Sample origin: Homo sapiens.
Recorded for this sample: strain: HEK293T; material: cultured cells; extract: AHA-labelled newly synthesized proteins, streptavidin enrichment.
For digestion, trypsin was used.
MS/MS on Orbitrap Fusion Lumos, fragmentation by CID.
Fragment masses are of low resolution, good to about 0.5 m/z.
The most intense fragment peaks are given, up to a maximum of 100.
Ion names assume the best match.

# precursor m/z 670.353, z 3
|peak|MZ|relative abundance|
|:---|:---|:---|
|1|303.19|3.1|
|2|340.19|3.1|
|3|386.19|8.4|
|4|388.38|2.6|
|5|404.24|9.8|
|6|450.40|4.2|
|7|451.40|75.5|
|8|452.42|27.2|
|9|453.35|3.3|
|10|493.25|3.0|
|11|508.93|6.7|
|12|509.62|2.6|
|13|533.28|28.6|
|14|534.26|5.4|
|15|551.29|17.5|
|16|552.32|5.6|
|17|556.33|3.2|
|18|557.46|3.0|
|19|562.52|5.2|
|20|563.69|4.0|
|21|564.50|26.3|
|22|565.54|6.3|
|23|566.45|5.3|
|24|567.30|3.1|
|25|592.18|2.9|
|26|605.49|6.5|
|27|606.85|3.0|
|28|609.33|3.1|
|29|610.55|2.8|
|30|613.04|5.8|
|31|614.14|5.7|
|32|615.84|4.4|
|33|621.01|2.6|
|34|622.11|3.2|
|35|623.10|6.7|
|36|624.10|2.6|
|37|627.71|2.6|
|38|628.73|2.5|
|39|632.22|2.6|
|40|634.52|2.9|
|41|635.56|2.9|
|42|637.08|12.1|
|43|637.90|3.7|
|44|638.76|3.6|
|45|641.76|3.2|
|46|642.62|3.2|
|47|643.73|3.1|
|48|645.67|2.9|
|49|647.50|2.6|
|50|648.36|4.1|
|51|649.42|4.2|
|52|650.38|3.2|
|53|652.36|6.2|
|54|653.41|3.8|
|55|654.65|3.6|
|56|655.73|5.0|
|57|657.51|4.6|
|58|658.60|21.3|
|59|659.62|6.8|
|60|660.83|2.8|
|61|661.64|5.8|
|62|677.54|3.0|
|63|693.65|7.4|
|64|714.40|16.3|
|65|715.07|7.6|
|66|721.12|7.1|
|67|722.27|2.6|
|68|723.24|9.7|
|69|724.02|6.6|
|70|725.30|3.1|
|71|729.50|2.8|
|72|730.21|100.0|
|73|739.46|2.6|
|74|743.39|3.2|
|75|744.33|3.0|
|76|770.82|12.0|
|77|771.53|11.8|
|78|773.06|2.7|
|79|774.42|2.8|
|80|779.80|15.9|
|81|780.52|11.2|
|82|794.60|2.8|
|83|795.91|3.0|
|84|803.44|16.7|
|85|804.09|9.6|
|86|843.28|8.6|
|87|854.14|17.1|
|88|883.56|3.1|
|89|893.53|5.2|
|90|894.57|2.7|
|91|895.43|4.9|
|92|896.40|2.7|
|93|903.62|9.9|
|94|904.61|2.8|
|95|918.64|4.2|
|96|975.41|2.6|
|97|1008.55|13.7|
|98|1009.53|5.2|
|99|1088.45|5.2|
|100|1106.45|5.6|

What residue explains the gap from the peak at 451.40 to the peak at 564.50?
Observed 113.10, residue mass 113.08, matched to leucine or isoleucine (L/I).

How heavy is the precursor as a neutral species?
First m/z − 1.00728, then × 3: 2008.037 Da.

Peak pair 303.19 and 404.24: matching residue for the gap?
Spacing 101.05 -> threonine (T), residue mass 101.05.

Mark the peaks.
451.40 -> y1 +K[TMTpro], 564.50 -> y2 +L, 677.54 -> y3 +L, 903.62 -> y5 +PE, 730.21 -> y10²⁺, 803.44 -> y11²⁺ +F, 854.14 -> y12²⁺ +T, 303.19 -> b2 +[Acetyl]-ME, 404.24 -> b3 +T, 551.29 -> b4 +F, 1106.45 -> b9, 723.24 -> b12²⁺ +PEL, 779.80 -> b13²⁺ +L, 386.19 -> b3-H2O, 533.28 -> b4-H2O, 714.40 -> b12-H2O²⁺, 452.42 -> y1 M+1, 534.26 -> b4-H2O M+1, 552.32 -> b4 M+1, 565.54 -> y2 M+1, 904.61 -> y5 M+1

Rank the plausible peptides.
[Acetyl]-METFDPTELPELLK[TMTpro], secure

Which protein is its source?
DNA primase small subunit (PRIM1, P49642), residues 1 to 14.